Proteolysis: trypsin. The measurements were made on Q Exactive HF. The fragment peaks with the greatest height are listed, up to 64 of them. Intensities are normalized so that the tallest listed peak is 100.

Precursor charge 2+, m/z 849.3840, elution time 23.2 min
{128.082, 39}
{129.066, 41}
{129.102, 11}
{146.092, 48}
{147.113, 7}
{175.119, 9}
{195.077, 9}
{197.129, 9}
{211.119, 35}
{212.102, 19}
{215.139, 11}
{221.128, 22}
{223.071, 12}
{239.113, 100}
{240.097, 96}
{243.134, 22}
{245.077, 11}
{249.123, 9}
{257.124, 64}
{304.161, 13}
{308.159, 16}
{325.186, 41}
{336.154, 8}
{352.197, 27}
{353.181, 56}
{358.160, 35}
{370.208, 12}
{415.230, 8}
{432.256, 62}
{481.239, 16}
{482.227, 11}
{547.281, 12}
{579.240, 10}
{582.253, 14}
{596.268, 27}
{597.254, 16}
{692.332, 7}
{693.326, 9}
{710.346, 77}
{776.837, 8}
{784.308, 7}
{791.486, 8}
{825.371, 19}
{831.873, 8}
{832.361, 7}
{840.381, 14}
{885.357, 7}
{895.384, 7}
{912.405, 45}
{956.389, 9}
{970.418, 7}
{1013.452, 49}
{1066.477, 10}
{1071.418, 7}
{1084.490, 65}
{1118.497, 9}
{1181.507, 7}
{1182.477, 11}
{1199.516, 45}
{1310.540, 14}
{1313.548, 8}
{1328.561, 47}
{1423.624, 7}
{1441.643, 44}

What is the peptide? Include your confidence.
QQIEDATSDYDREK, probability 99%

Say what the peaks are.
m/z 129.102: y1-H2O
m/z 147.113: y1
m/z 215.139: internal IE-CO
m/z 239.113: b2-H2O
m/z 240.097: b2-NH3
m/z 243.134: internal IE
m/z 245.077: internal ED
m/z 257.124: b2
m/z 352.197: b3-H2O
m/z 353.181: b3-NH3
m/z 358.160: internal IED
m/z 370.208: b3
m/z 415.230: y3-NH3
m/z 432.256: y3
m/z 481.239: b4-H2O
m/z 482.227: b4-NH3
m/z 547.281: y4
m/z 596.268: b5-H2O
m/z 597.254: b5-NH3
m/z 692.332: y5-H2O
m/z 693.326: y5-NH3
m/z 710.346: y5
m/z 776.837: y13-NH3++
m/z 825.371: y6
m/z 840.381: p-H2O++
m/z 895.384: y7-NH3
m/z 912.405: y7
m/z 970.418: b9-H2O
m/z 1013.452: y8
m/z 1066.477: y9-H2O
m/z 1084.490: y9
m/z 1181.507: y10-H2O
m/z 1199.516: y10
m/z 1310.540: y11-H2O
m/z 1328.561: y11
m/z 1423.624: y12-H2O
m/z 1441.643: y12

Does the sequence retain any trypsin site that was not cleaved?
The peptide has 1, after R12.